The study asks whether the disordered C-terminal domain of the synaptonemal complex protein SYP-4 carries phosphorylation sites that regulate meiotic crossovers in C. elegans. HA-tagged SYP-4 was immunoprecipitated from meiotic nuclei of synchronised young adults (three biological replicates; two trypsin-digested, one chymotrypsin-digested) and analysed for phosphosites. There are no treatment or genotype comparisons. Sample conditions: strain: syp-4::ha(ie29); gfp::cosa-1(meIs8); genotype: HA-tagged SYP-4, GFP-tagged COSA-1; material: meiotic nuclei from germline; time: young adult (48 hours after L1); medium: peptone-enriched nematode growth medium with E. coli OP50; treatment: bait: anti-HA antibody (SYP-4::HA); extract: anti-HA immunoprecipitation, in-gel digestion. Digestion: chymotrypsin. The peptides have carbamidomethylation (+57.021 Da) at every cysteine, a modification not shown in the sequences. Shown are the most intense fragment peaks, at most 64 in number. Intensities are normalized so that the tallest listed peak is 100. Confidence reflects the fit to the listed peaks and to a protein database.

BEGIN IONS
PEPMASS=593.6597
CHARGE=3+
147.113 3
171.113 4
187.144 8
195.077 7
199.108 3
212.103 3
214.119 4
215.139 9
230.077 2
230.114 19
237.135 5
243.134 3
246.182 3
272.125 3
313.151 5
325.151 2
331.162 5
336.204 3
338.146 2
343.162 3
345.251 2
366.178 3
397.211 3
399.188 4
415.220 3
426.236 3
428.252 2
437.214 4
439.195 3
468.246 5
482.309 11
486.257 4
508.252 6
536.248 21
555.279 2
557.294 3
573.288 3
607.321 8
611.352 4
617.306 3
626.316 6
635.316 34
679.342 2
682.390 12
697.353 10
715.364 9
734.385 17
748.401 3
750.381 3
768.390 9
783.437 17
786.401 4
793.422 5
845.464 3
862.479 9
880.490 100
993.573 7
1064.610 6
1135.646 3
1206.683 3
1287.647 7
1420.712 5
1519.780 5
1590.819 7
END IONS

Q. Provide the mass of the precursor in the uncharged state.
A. 1777.957 Da, calculated as (m/z − 1.00728) × 3.

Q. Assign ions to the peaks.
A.
mz,ion
147.113,y1
246.182,y2
345.251,y3
482.309,y4
611.352,y5
682.390,y6
783.437,y7
880.490,y8
993.573,y9
1064.610,y10
1135.646,y11
1206.683,y12
230.114,b2
331.162,b3
573.288,b5
715.364,b7
786.401,b8
862.479,y8-18
212.103,b2-18
313.151,b3-18
426.236,b4-18
555.279,b5-18
626.316,b6-18
697.353,b7-18
768.390,b8-18
171.113,int PT-28
187.144,int TL-28
199.108,int PT
214.119,int AAA
215.139,int TL
237.135,int HV
243.134,int LE
272.125,int EAA
336.204,int HVV
338.146,int AEH
343.162,int EAAA
366.178,int EHV
399.188,int PTAE
415.220,int TLEA
437.214,int AEHV
439.195,int TAEH
536.248,int PTAEH
635.316,int PTAEHV

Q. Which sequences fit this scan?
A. TQTLEAAALPTAEHVVK (high)

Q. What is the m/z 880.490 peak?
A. The ion y8 gives the peak at m/z 880.490; it corresponds to the last 8 residues (PTAEHVVK), charge 1+.